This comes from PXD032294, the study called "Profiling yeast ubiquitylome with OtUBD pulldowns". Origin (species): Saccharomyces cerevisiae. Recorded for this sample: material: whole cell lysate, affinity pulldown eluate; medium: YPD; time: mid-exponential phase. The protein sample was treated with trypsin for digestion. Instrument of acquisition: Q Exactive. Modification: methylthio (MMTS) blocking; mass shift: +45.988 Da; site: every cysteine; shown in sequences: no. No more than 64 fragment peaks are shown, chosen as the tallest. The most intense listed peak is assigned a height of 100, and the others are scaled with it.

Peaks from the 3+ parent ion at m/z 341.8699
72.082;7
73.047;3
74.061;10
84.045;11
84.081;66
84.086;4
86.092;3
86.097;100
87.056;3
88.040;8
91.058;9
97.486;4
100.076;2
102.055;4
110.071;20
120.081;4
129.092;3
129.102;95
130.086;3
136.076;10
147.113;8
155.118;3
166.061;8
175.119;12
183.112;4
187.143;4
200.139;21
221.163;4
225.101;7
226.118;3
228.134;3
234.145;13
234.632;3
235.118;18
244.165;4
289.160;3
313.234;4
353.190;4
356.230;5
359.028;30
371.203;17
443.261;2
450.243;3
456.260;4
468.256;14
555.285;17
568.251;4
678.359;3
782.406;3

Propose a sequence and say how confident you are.
LKNISPHSK (99%)

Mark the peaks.
147.113 y_1 | 74.061 y_1++ | 234.145 y_2 | 371.203 y_3 | 468.256 y_4 | 234.632 y_4++ | 555.285 y_5 | 356.230 b_3 | 129.102 y_1-H2O | 130.086 y_1-NH3 | 353.190 y_3-H2O | 450.243 y_4-H2O | 226.118 y_4-NH3++ | 443.261 int KNIS | 84.081 immonium K-NH3 | 86.097 immonium L/I | 87.056 immonium N | 110.071 immonium H

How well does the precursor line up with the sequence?
Since the calculated m/z is 341.8697, the error works out to +0.6 ppm.

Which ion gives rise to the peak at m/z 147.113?
That peak, m/z 147.113, is y_1: the last residue (K), charge 1+.

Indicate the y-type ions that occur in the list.
y1, y2, y3, y4 and y5.

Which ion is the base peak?
Assignment for m/z 86.097: immonium L/I, i.e. the immonium ion of leucine or isoleucine.